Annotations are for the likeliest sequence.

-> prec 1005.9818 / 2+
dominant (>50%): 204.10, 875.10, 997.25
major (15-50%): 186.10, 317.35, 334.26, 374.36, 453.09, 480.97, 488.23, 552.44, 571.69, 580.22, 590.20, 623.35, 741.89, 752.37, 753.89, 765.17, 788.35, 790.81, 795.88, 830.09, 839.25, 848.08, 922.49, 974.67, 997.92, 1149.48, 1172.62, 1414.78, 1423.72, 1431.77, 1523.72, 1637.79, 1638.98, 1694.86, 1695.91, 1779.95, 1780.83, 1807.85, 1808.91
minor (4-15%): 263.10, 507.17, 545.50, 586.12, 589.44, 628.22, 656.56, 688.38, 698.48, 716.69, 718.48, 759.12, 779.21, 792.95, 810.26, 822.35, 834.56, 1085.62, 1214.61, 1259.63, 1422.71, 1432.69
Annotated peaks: y2 +GK (204.10) | y3 +I (317.35) | y4 +G (374.36) | y5 +N (488.23) | y6 +T (589.44) | y7 +Y (752.37) | y10 2+ +YSS (545.50) | y13 +ADR (1431.77) | y13 2+ (716.69) | y16 2+ +AFV (875.10) | b2 +FD (263.10) | b3 +A (334.26) | b5 +FV (580.22) | b8 +ADR (922.49) | b9 +Y (1085.62) | b10 +S (1172.62) | b11 +S (1259.63) | b12 +Y (1422.71) | b13 +T (1523.72) | b14 +N (1637.79) | b15 +G (1694.86) | b15 2+ (848.08) | b16 +I (1807.85) | y2-H2O (186.10) | y13-NH3 (1414.78) | a5 (552.44) | a16 (1779.95) | a6 or y11 2+ (623.35) | prec-H2O 2+ (997.25) | y13 iso1 (1432.69) | b14 iso1 (1638.98) | b15 iso1 (1695.91) | b16 iso1 (1808.91)
Assignment: FDAFVADRYSSYTNGIGK (firm)
Elemental formula: C91H131N23O29
Calculated mass: 2009.9483 Da
Precursor mass error: +0.4 ppm
Cleavages seen: 12 of 17
Residues the ladder does not order: F1-D2, F4-V5, A6-R8, G17-K18

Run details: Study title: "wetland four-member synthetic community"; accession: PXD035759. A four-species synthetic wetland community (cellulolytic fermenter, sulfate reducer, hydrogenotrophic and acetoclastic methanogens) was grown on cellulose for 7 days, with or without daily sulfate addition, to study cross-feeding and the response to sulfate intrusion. Experimental condition: organism: Ruminiclostridium cellulolyticum + Desulfovibrio vulgaris + Methanospirillum hungatei + Methanosaeta concilii; strain: H10 + Hildenborough + JF-1 + GP6; material: cells (quad-culture cell pellet); medium: modified VM medium with 10 g/L cellulose. Digestion was done with trypsin. These are HCD spectra acquired on LTQ Orbitrap Elite. Fragment m/z values are accurate only to about 0.5.